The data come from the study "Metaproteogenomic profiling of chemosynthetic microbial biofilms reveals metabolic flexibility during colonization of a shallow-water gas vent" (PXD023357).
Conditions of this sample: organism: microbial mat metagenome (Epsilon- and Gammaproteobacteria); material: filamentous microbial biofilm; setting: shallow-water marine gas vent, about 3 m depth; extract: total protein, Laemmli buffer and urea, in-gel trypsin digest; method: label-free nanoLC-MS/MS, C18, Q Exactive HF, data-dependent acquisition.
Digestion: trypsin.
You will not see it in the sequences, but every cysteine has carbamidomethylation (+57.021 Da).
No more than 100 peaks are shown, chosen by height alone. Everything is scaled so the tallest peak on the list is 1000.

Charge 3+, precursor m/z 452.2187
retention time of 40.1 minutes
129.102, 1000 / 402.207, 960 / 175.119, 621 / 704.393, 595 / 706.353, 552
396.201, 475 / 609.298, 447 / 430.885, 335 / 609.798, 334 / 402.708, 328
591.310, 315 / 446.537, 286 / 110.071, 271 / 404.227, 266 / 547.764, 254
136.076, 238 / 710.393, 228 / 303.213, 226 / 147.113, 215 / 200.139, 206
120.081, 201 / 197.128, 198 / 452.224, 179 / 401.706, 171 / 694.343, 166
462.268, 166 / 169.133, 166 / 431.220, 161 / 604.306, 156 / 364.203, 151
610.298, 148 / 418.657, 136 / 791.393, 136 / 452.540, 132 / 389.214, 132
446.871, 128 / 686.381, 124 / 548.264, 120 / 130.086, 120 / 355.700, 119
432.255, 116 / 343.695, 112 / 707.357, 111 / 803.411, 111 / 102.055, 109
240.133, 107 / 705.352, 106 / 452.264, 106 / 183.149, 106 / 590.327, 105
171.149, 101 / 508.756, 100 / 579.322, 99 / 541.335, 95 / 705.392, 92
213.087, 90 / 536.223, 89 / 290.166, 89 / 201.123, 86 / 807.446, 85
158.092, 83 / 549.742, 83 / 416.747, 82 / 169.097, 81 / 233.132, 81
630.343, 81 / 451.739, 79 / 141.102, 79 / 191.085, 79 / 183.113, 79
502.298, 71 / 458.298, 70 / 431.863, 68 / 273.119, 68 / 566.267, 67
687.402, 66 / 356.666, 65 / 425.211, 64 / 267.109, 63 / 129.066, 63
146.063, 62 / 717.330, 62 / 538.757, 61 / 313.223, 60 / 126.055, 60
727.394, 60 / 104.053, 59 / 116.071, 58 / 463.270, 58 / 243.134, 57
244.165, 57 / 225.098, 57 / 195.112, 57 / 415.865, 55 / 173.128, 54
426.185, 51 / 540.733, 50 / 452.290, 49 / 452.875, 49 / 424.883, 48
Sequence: M[Oxidation]LERDDFEKR
Certainty: 99%
Chemical formula: C56H91N17O20S
Theoretical neutral mass: 1353.6347 Da
Stretches of unproven order: E3-D6
Annotated peaks: 102.055 (imm. E) | 104.053 (imm. M) | 120.081 (imm. F) | 158.092 (y1-NH3) | 175.119 (y1) | 197.128 (b2-CH4SO) | 233.132 (a2) | 290.166 (y4²⁺) | 303.213 (y2) | 430.885 (precursor-CH4SO³⁺) | 431.220 (precursor-CH4SO³⁺ M+1) | 432.255 (y3) | 538.757 (y8-H2O²⁺) | 547.764 (y8²⁺) | 548.264 (y8²⁺ M+1) | 579.322 (y4) | 604.306 (y9²⁺)